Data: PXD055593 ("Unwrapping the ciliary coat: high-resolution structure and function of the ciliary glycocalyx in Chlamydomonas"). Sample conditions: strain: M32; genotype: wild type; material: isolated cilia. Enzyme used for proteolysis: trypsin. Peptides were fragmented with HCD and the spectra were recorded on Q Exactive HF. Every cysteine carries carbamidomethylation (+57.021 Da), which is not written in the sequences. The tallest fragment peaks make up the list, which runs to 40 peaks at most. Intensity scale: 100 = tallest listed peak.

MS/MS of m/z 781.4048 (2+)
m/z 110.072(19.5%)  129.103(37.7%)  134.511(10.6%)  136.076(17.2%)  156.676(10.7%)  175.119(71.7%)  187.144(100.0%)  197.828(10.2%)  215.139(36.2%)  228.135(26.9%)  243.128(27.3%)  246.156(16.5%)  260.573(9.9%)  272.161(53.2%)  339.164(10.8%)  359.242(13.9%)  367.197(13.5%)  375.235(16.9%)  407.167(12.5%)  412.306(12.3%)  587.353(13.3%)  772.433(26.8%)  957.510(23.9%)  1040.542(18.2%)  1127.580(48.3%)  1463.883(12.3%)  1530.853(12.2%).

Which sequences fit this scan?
{"TLGVSM(ox)GQGQEVIAR": "almost certain, 99%"}

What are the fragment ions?
175.119 y1 +R
246.156 y2 +A
359.242 y3 +I
587.353 y5 +EV
772.433 y7 +GQ
957.510 y9 +GQ
215.139 b2 +TL
272.161 b3 +G
1127.580 y11-CH4SO
187.144 a2